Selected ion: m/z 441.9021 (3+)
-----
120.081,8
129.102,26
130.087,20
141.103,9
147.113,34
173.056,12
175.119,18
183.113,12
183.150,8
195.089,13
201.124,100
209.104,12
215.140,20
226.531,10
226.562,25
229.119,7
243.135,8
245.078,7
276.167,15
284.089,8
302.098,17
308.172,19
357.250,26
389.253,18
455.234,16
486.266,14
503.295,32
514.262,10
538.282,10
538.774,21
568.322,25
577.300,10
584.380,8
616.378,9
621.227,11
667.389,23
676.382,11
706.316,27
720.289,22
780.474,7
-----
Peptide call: LEGDEIVINGHK
ID confidence: 99%
Molecular formula: C57H94N16O20
Mass error: +1.1 ppm
Protein: Acyl-CoA dehydrogenase NM domain-like protein (FOMPIDRAFT_1022729, S8FX83)
Precursor neutral mass: 1322.684 Da
Order not fixed by the main ion series: L1-E2, G3-E5, N9-H11
Annotation:
147.113: y1 +K
455.234: y4 +NGH
568.322: y5 +I
667.389: y6 +V
780.474: y7 +I
243.135: b2 +LE
129.102: y1-H2O
130.087: y1-NH3
215.140: a2
284.089: internal EGD-H2O
302.098: internal EGD

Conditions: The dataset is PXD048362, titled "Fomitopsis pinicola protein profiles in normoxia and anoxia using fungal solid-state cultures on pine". Source species: Fomitopsis pinicola. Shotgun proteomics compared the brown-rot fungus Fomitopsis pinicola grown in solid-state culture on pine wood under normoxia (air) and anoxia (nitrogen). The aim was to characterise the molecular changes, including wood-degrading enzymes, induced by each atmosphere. The proteins had been digested by trypsin. The instrument used was Orbitrap Exploris 480.